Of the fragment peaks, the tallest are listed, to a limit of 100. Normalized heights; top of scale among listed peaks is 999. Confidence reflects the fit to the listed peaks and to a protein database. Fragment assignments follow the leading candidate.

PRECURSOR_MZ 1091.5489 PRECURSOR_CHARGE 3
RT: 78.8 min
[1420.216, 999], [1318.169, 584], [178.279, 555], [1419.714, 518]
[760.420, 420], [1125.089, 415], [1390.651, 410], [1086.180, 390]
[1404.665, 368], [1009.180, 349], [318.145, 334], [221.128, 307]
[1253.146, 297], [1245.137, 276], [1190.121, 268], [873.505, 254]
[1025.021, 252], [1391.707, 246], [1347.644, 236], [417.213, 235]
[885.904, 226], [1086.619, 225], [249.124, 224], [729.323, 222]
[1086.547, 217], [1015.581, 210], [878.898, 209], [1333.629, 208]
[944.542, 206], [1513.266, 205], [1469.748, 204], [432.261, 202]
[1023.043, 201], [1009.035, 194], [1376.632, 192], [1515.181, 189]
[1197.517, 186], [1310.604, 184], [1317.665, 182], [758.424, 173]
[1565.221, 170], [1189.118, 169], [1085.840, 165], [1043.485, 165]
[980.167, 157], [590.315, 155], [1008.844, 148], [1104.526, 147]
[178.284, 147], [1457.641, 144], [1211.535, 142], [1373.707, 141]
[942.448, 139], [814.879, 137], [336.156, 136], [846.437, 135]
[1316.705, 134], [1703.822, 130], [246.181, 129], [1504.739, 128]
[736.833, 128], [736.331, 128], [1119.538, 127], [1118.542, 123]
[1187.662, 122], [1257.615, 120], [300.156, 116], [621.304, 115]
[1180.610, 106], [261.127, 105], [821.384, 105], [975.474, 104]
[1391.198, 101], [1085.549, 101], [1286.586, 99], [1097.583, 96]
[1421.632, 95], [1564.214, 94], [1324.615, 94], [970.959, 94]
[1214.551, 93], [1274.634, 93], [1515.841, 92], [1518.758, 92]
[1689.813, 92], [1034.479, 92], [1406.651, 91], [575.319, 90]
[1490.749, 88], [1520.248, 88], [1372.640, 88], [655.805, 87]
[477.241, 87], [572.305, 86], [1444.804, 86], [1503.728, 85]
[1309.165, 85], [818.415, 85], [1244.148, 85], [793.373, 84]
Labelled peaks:
590.315 y5+
760.420 y7+ +GI
873.505 y8+ +L
944.542 y9+ +A
1015.581 y10+ +A
1086.619 y11+ +A
1187.662 y12+ +T
1316.705 y13+ +E
1444.804 y14+ +K
1515.841 y15+ +A
758.424 y15++
1023.043 y20++
1125.089 y22++ +GF
1189.118 y23++ +Q
1253.146 y24++ +Q
1317.665 y25++ +E
1391.198 y26++ +F
1419.714 y27++ +G
1008.844 y29+++ +SV
249.124 b2+ +TF
336.156 b3+ +S
1043.485 b19++
1520.248 b29++
572.305 y5-H2O+
1180.610 y23-NH3++
1244.148 y24-H2O++
1309.165 y25-NH3++
318.145 b3-H2O+
417.213 b4-H2O+
621.304 b6-H2O+
1211.535 b11-NH3+
1034.479 b19-H2O++
221.128 a2+
1085.549 precursor-H2O+++
300.156 internal GIE
1009.180 y29+++ M+1
1391.707 y26++ M+1
1420.216 y27++ M+1
Match: TFSVGFEQQGFSEVDVAKETAAALGIENISK
Chance of being right: 99%
Other possibilities: none
Formula: C145H226N36O50 | Calculated monoisotopic mass: 3271.6249 Da | Intensity explained: 44% | Backbone bonds with an ion: 20 of 30 | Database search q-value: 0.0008 | Protein match: Asparagine synthetase [glutamine-hydrolyzing] 1 (asnB, P54420) | Protein positions: 285-315 | Protein's organism: Bacillus subtilis | Precursor neutral mass: 3271.625 Da

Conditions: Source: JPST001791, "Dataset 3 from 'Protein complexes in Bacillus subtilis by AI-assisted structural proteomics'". The sample originates from Bacillus subtilis subsp. subtilis str. 168. Sample conditions: strain: 168; material: cells, soluble proteome; treatment: in-cell crosslinking with DSSO; extract: crosslinked peptides enriched by cation exchange and size exclusion chromatography. The protease here was trypsin. Source instrument: Orbitrap Fusion Lumos.